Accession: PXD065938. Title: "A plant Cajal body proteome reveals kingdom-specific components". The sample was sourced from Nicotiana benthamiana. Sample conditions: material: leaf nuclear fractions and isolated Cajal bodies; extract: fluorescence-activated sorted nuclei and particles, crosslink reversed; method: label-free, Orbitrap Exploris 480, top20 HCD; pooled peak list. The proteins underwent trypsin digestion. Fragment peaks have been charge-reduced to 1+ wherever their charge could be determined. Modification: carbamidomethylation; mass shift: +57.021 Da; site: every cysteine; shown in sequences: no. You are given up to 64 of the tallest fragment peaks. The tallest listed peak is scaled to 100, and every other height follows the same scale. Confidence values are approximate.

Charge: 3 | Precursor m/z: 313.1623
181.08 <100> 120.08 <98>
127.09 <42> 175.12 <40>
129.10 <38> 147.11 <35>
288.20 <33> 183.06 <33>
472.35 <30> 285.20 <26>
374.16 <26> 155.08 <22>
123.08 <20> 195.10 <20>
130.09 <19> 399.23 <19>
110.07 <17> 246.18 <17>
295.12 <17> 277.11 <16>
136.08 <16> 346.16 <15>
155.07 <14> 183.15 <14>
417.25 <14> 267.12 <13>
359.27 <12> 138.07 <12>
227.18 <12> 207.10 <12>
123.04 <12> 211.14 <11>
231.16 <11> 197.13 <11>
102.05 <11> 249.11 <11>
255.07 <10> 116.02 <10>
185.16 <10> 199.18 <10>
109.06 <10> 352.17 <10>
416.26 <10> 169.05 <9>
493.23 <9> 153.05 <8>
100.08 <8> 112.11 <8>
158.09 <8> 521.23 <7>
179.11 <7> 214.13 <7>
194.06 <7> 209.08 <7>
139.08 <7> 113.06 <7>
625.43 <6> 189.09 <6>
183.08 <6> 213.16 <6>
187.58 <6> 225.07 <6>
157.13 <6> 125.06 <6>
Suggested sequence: RGCFEIR, 90%
Elemental formula: C39H64N14O11S; Neutral mass: 936.465 Da
Ions assigned:
imm(E): 102.05
imm(F): 120.08
y(1)-NH3: 158.09
y(1): 175.12
b(3)++: 187.58
b(2): 214.13
y(2): 288.20
a(3): 346.16
b(3): 374.16
y(3)-H2O: 399.23
y(3): 417.25
a(4): 493.23
b(4): 521.23